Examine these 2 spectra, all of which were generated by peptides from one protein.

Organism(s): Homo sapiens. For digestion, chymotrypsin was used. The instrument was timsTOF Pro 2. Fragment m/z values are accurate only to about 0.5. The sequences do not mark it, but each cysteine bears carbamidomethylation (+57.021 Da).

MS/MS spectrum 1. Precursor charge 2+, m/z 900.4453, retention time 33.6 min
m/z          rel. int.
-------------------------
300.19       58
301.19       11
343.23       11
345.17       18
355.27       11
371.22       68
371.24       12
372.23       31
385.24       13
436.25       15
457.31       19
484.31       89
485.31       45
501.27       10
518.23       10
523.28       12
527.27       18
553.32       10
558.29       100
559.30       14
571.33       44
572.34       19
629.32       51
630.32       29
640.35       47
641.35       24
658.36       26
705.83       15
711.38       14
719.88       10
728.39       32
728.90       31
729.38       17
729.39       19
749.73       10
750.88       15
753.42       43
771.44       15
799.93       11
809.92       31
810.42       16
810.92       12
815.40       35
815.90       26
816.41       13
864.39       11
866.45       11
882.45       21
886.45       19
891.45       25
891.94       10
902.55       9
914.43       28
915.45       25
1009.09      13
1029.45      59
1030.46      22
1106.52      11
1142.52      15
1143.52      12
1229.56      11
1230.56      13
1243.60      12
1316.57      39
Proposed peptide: AVEALSSLDGDLAGRYY (99%)
Fragment annotation:
m/z 558.29: y4
m/z 484.31: b5
m/z 371.22: b4
m/z 1029.45: y9
m/z 300.19: b3
m/z 629.32: y5
m/z 640.35: b7-H2O
m/z 571.33: b6
m/z 753.42: b8-H2O
m/z 1316.57: y12
m/z 815.40: y15(2+)
m/z 728.39: b15(2+)
m/z 809.92: b16(2+)
m/z 914.43: y8
m/z 658.36: b7
m/z 891.45: prec-H2O(2+)
m/z 641.35: b7-H2O 13C
m/z 1030.46: y9 13C
m/z 572.34: b6 13C
m/z 886.45: b9
m/z 345.17: y2
m/z 771.44: b8
m/z 750.88: y14(2+)
m/z 1142.52: y10
m/z 559.30: y4 13C
m/z 1143.52: y10 13C
m/z 343.23: a4
m/z 1229.56: y11
m/z 501.27: y3
m/z 553.32: b6-H2O

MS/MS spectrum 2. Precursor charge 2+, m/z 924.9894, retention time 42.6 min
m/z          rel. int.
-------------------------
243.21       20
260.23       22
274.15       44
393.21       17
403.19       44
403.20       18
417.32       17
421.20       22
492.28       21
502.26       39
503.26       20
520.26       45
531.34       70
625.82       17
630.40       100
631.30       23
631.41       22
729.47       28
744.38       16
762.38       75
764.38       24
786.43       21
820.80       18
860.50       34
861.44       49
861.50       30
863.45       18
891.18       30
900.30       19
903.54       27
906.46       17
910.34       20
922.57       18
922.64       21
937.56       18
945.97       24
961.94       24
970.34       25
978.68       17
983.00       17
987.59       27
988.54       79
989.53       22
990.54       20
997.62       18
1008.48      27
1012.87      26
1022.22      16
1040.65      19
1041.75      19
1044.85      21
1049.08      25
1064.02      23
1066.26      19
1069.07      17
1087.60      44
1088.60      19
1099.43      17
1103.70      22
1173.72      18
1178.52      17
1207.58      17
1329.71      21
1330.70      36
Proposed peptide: GFSEVELVQMVVDGVKL (99%)
Fragment annotation:
m/z 630.40: y6
m/z 988.54: y9
m/z 762.38: b7
m/z 531.34: y5
m/z 861.44: b8
m/z 520.26: b5
m/z 1087.60: y10
m/z 274.15: b3-H2O
m/z 403.19: b4-H2O
m/z 502.26: b5-H2O
m/z 860.50: y8
m/z 729.47: y7
m/z 421.20: b4
m/z 260.23: y2
m/z 492.28: a5
m/z 1329.71: y12
m/z 243.21: y2-NH3
m/z 1088.60: y10 13C
m/z 393.21: a4
m/z 744.38: b7-H2O

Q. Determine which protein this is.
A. Creatine kinase B-type (CKB, P12277).

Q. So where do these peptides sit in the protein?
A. AVEALSSLDGDLAGRYY (158-174), GFSEVELVQMVVDGVKL (343-359).

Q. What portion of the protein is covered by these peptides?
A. Coverage by residue: 34 of 381 (9%).